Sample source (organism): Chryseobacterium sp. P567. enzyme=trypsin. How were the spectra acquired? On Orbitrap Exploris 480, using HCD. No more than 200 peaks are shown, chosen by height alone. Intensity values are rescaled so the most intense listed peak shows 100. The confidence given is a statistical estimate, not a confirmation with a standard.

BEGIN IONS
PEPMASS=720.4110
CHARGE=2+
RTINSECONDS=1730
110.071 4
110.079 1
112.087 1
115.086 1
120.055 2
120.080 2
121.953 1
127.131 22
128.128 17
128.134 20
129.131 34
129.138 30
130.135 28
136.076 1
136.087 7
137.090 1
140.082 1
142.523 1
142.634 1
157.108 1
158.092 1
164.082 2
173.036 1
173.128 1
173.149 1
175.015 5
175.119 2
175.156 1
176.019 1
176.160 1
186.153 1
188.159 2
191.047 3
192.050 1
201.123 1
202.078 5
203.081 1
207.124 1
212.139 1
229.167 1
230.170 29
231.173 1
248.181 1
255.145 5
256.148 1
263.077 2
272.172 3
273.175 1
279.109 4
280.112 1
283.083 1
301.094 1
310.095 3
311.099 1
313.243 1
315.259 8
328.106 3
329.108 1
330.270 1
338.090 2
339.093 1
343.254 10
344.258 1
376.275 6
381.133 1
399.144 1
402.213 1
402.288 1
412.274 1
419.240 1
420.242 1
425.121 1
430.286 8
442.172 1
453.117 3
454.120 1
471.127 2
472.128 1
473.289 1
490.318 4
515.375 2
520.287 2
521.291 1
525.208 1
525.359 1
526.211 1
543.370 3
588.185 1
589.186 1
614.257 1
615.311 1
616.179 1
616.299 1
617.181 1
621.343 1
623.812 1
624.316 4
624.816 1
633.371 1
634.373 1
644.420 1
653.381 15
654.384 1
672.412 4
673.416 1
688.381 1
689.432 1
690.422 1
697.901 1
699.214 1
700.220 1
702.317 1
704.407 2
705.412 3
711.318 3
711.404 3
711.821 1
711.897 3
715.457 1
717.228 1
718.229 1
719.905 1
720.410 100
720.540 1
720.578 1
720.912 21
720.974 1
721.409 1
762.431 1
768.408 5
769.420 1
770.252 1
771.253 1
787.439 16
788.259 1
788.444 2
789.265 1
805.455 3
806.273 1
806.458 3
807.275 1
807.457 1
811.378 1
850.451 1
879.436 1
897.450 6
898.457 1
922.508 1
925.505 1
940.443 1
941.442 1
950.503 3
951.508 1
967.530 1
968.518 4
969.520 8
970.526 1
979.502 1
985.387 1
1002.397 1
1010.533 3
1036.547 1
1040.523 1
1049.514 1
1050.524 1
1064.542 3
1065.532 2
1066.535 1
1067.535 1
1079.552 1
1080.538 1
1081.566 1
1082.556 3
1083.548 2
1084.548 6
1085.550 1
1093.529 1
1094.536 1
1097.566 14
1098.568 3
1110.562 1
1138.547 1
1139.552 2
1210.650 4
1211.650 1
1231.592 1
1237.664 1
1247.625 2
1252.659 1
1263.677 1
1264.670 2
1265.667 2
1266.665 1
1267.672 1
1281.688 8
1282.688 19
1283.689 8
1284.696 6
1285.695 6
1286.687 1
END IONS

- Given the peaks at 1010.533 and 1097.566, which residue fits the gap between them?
  A difference of 87.033 is observed; it matches serine (S), residue mass 87.032.

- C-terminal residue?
  Lysine [K].

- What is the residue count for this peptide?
  8 residues.

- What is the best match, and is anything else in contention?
  - [TMT6plex]-ISIEDYNK[TMT6plex], very high, 99%

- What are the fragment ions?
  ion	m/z
tag reporter	127.131
tag reporter	128.128
tag reporter	128.134
tag reporter	129.131
tag reporter	129.138
tag reporter	130.135
immonium Y	136.076
whole tag	230.170
whole tag M+1	231.173
a(1)	315.259
b(1)	343.254
b(1) M+1	344.258
y(1)	376.275
a(2)	402.288
b(2)-H2O	412.274
b(2)	430.286
y(2)-NH3	473.289
y(2)	490.318
a(3)	515.375
b(3)-H2O	525.359
b(3)	543.370
a(4)	644.420
y(3)	653.381
y(3) M+1	654.384
b(4)	672.412
b(4) M+1	673.416
p-H2O++	711.404
p-NH3++	711.897
p++	720.410
p++ M+1	720.912
p++ M+2	721.409
y(4)	768.408
b(5)	787.439
b(5) M+1	788.444
y(5)-H2O	879.436
y(5)	897.450
y(5) M+1	898.457
a(6)	922.508
b(6)	950.503
b(6) M+1	951.508
y(6)	1010.533
a(7)	1036.547
b(7)	1064.542
y(7)-H2O	1079.552
y(7)-NH3	1080.538
y(7)	1097.566
y(7) M+1	1098.568

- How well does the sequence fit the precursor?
  Theoretical m/z 720.4109; mass error +0.1 ppm.

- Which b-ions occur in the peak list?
  b1, b2, b3, b4, b5, b6 and b7.

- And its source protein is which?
  Isoleucine--tRNA ligase (ileS, A0AAD0YX32, Chryseobacterium indologenes), residues 112 to 119; it is shared, with other genes numbering 1.